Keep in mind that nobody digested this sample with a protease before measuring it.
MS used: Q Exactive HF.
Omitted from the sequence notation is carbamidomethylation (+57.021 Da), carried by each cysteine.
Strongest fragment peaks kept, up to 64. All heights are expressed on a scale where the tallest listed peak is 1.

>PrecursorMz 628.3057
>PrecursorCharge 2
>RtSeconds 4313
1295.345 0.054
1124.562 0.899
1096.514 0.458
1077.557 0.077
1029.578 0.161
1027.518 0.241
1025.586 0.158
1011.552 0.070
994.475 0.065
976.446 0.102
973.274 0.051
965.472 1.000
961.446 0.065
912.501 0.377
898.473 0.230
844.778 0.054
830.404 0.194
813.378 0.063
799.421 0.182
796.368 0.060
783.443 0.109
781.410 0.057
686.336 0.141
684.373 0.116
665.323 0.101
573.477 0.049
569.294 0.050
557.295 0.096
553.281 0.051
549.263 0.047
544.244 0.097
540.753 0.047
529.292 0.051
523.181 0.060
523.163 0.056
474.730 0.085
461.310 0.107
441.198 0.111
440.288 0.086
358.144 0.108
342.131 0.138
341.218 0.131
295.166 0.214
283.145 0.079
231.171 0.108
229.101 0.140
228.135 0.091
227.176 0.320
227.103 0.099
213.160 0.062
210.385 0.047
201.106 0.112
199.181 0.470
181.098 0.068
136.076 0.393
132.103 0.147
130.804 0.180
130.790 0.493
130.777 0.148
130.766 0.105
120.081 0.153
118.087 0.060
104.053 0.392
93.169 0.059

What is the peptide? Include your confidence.
MPEDVKNFYL (confident, 99%)

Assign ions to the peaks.
imm(M) = 104.05; imm(F) = 120.08; y1+ = 132.10; imm(Y) = 136.08; a2+ = 201.11; b2+ = 229.10; y2+ = 295.17; internal PED = 342.13; b3+ = 358.14; internal PEDV = 441.20; internal KNFY = 553.28; internal PEDVK = 569.29; y5+ = 684.37; y6+ = 783.44; b7-H2O+ = 796.37; y7+ = 898.47; b8+ = 961.45; y8+ = 1027.52; y9+ = 1124.56

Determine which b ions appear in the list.
b2, b3 and b8.